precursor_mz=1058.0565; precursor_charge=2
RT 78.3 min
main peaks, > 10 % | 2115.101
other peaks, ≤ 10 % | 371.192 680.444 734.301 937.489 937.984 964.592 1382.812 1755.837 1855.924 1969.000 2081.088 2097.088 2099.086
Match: LQEAC(cam)MGTFIGLNHLAVIK 0.90
Calculated mass: 2114.1017 Da; Explained intensity: 89%; Cleavages seen: 7 of 18; Neutral mass: 2114.098 Da; Stretches of unproven order: L1-Q2, A4-M6, G7-I10, G11-N13, H14-V17
Ion assignments: 371.192: b3+; 680.444: y6+; 937.489: y17++; 937.984: y17++ isotope; 964.592: y9+; 1382.812: y13+; 1855.924: b17+; 1969.000: b18+; 2115.101: parent+

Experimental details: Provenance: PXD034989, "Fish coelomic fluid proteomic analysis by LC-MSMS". The proteins had been digested by trypsin. The spectra were recorded on timsTOF Pro.